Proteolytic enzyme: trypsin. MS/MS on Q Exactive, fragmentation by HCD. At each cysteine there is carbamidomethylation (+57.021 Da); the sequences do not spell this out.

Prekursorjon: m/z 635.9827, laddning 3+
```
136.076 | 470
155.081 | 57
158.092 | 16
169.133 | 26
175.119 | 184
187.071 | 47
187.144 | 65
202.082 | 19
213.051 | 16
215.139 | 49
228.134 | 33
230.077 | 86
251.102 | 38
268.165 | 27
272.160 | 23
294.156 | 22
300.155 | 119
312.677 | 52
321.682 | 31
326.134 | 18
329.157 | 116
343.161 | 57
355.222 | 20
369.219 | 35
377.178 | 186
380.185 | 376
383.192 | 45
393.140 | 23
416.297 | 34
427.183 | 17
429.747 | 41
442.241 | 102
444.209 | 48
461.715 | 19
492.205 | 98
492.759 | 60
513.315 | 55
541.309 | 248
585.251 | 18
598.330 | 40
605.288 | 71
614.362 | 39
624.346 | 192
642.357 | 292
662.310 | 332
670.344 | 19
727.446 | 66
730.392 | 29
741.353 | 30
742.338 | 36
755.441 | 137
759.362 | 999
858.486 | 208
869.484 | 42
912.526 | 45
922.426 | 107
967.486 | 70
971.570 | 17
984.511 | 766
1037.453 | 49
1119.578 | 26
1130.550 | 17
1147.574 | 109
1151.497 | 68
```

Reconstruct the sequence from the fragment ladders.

The precursor at m/z 635.9827, charge 3+, has a neutral mass of 1904.926 Da.

y series (read from the C-terminus; start 19.018, water plus a proton):
y1 175.119: +156.101 = R
y3 377.178: +202.059 = a mass that would fit A + M, or D + S
y4 492.205: +115.027 = D
y5 605.288: +113.083 = L/I
y6 662.310: +57.022 = G
y7 759.362: +97.052 = P
y8 922.426: +163.064 = Y
y9 1037.453: +115.027 = D
y10 1151.497: +114.044 = N
From the last y ion to the intact peptide (MH+): 754.44 = a gap, not read here

Reading from the N-terminal end, the b series starts at a proton (1.007):
b 329.157: +328.150 = a gap, not read here
b 442.241: +113.084 = L/I
b 541.309: +99.068 = V
b 642.357: +101.048 = T
b 755.441: +113.084 = L/I
b 869.484: +114.043 = N
b 984.511: +115.027 = D
b 1147.574: +163.063 = Y

Reading, N- to C-terminus: [328.150]LVTLNDYPGLD[202.059]R (unresolved stretches are given as masses). Mass does not tell L from I, so L stands for either.

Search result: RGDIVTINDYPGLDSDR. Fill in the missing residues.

- RGD: calculated 328.150, observed 328.150
- SD: calculated 202.059, observed 202.059
Calculated mass 1904.923 Da; observed 1904.926 Da.

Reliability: almost certain
Peak assignments:
* 136.076 = Y immonium
* 155.081 = internal-PG
* 158.092 = y1-17
* 175.119 = y1
* 187.144 = internal-TI-28
* 202.082 = internal-ND-28
* 215.139 = internal-TI
* 228.134 = internal-IN
* 230.077 = internal-ND
* 268.165 = internal-PGL
* 312.677 = b6-18(2+)
* 321.682 = b6(2+)
* 329.157 = b3
* 343.161 = internal-IND
* 369.219 = b7-18(2+)
* 377.178 = y3
* 380.185 = y7(2+)
* 383.192 = internal-PGLD
* 393.140 = internal-NDY
* 442.241 = b4
* 444.209 = internal-TIND
* 461.715 = y8(2+)
* 492.205 = y4
* 492.759 = b9(2+)
* 513.315 = a5
* 541.309 = b5
* 585.251 = internal-PGLDSD
* 605.288 = y5
* 614.362 = a6
* 624.346 = b6-18
* 642.357 = b6
* 662.310 = y6
* 727.446 = a7
* 741.353 = y7-18
* 742.338 = y7-17
* 755.441 = b7
* 759.362 = y7
* 869.484 = b8
* 922.426 = y8
* 967.486 = b9-17
* 984.511 = b9
* 1037.453 = y9
* 1119.578 = a10
* 1130.550 = b10-17
* 1147.574 = b10
* 1151.497 = y10